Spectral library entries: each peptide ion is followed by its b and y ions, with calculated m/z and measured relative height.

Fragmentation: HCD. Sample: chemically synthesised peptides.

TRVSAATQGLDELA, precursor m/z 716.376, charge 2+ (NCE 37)
-----
- 1100.57 = 1.00 = b(11)
- 872.46 = 0.91 = b(9)
- 203.14 = 0.78 = y(2)
- 1229.61 = 0.66 = b(12)
- 586.33 = 0.62 = b(6)
- 815.44 = 0.60 = b(8)
- 687.38 = 0.49 = b(7)
- 515.29 = 0.29 = b(5)
- 985.54 = 0.24 = b(10)
-----

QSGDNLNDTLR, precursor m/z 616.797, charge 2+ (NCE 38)
-----
- 618.32 = 1.00 = y(5)
- 389.25 = 0.87 = y(3)
- 175.12 = 0.63 = y(1)
- 845.45 = 0.54 = y(7)
- 1017.50 = 0.53 = y(9)
- 731.40 = 0.47 = y(6)
- 504.28 = 0.42 = y(4)
- 1104.53 = 0.33 = y(10)
- 288.20 = 0.18 = y(2)
- 960.47 = 0.12 = y(8)
- 216.10 = 0.10 = b(2)
- 388.15 = 0.03 = b(4)
- 273.12 = 0.02 = b(3)
-----

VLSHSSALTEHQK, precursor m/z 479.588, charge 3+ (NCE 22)
-----
- 612.80 = 1.00 = y(11)++
- 669.34 = 0.28 = y(12)++
- 642.32 = 0.22 = y(5)
- 213.16 = 0.20 = b(2)
- 569.29 = 0.16 = y(10)++
- 682.35 = 0.15 = b(7)
- 541.27 = 0.08 = y(4)
- 500.76 = 0.08 = y(9)++
- 378.21 = 0.07 = y(6)++
- 581.80 = 0.07 = b(11)++
- 1000.51 = 0.06 = y(9)
- 321.66 = 0.05 = y(5)++
- 795.44 = 0.05 = b(8)
- 147.11 = 0.05 = y(1)
- 275.17 = 0.05 = y(2)
-----

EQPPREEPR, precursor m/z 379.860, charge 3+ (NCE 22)
-----
- 440.74 = 1.00 = y(7)++
- 392.21 = 0.16 = y(6)++
- 272.17 = 0.08 = y(2)
- 343.68 = 0.03 = y(5)++
- 258.11 = 0.03 = b(2)
- 504.76 = 0.01 = y(8)++
- 175.12 = 0.01 = y(1)
- 530.26 = 0.01 = y(4)
-----

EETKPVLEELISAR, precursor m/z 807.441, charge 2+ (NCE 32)
-----
- 1126.65 = 1.00 = y(10)
- 930.53 = 0.12 = y(8)
- 817.44 = 0.07 = y(7)
- 259.09 = 0.06 = b(2)
- 627.87 = 0.06 = y(11)++
- 1029.59 = 0.05 = y(9)
- 688.40 = 0.05 = y(6)
- 563.83 = 0.04 = y(10)++
- 559.36 = 0.03 = y(5)
- 333.19 = 0.03 = y(3)
- 360.14 = 0.03 = b(3)
- 678.40 = 0.02 = y(12)++
- 1254.74 = 0.02 = y(11)
- 175.12 = 0.02 = y(1)
- 446.27 = 0.02 = y(4)
- 1355.79 = 0.02 = y(12)
- 585.29 = 0.01 = b(5)
- 684.36 = 0.01 = b(6)
- 246.16 = 0.01 = y(2)
- 797.44 = 0.01 = b(7)
- 926.48 = 0.01 = b(8)
-----